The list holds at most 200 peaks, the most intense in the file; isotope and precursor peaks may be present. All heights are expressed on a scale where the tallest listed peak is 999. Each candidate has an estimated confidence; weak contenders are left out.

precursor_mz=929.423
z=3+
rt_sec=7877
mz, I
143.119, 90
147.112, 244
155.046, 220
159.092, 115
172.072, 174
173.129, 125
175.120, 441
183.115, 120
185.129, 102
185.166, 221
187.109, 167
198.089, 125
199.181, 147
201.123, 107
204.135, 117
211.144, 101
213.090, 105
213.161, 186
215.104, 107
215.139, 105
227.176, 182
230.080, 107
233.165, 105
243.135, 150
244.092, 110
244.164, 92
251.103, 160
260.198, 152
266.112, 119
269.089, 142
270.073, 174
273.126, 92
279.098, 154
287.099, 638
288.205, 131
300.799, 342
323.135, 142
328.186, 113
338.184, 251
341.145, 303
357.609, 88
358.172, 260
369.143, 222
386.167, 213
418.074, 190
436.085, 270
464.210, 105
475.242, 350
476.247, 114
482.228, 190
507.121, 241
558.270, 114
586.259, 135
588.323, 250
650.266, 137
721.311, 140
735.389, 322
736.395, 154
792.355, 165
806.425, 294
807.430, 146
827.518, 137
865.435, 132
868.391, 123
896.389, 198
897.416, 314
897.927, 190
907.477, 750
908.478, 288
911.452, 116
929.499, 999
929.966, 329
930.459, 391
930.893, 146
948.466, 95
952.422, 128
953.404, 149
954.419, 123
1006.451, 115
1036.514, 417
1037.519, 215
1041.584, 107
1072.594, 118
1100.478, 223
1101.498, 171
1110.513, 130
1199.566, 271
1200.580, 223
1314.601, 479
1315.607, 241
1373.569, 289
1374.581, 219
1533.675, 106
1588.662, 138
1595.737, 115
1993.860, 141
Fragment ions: y7 (907.477); y10 (1314.601); y1 (175.120); y8 (1036.514); y3 (475.242); y5 (735.389); y6 (806.425); b12 (1373.569); y7 M+1 (908.478); y9 (1199.566); y2 (338.184); y4 (588.323); y10 M+1 (1315.607); b9 (1100.478); b12 M+1 (1374.581); y8 M+1 (1037.519); b7 (896.389); y5 M+1 (736.395); b8 (953.404); y6 M+1 (807.430); b5 (586.259); a7 (868.391); y3 M+1 (476.247); a2 (143.119)
Peptide matches:
- LGDYHFYGFGTDVDYETAFIHYR, 0.99
Theoretical neutral mass: 2785.2449 Da | Cleavages seen: 15 of 22 | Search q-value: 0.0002 | Neutral mass: 2785.247 Da

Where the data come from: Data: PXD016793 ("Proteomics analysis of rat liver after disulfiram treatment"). Sample organism: Rattus norvegicus. Sample details: strain: Sprague-Dawley; material: liver; treatment: disulfiram; dose: 100 mg/kg body weight; medium: standard diet; time: 12 weeks. The proteins had been digested by trypsin. The spectra come from Q Exactive, and fragmentation was by HCD.